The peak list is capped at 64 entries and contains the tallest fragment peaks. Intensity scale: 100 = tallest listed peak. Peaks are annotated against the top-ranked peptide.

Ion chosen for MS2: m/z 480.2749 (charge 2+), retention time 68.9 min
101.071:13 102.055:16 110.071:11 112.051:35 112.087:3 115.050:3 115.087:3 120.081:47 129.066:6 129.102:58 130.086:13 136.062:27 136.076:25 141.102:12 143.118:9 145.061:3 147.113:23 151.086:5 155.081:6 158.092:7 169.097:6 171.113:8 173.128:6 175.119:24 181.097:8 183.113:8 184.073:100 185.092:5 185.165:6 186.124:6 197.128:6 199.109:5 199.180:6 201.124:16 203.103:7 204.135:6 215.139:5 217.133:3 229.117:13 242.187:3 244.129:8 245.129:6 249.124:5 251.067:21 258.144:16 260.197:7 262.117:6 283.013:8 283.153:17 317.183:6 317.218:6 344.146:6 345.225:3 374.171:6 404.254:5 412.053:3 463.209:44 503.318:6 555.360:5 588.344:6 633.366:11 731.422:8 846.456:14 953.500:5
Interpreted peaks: y1-H2O (129.102); y1-NH3 (130.086); y1 (147.113); a2 (201.124); b2 (229.117); y2-H2O (242.187); y2 (260.197); y3 (317.218); b3 (344.146); y4 (404.254); y5 (503.318); y7 (731.422); y8 (846.456)
What it could be: {"IDDIVSGLK": "90%"}
Modified residues: none; Chemical formula: C42H74N10O15; Monoisotopic mass: 958.5335 Da; Error: +1.8 ppm; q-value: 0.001; Species: Chlorella vulgaris; Precursor neutral mass: 958.535 Da; Order taken from the database: none

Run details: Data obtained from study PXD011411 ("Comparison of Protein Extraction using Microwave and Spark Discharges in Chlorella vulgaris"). The sample comes from Chlorella vulgaris. Recorded for this sample: material: whole cells; treatment: spark discharge; extract: pellet; time: directly processed. Protein digestion was performed with trypsin. The instrument in this experiment was Q Exactive; ions were fragmented by HCD.